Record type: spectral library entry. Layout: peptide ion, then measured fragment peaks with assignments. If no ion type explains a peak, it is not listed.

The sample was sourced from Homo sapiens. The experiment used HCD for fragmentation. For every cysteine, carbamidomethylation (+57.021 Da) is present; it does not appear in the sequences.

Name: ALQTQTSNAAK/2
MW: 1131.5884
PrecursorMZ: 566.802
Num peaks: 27
129.102 45 y(1)-18
130.086 10 y(1)-17
147.113 22 y(1)
157.134 100 a(2)
185.129 26 b(2)
200.140 7 y(2)-18
202.119 8 int QT-28
212.103 12 int QT-18
218.150 19 y(2)
230.114 10 int QT
242.150 8 int LQ
273.119 14 int SNA
289.188 12 y(3)
313.187 13 b(3)
331.163 6 int TQT
374.167 6 int TSNA
403.229 19 y(4)
465.734 23 y(9)-18(2+)
490.261 31 y(5)
591.310 55 y(6)
702.341 18 y(7)-17
719.369 22 y(7)
802.407 11 y(8)-18
820.417 81 y(8)
930.465 13 y(9)-18
931.449 26 y(9)-17
948.472 23 y(9)
Posterior probability: 99%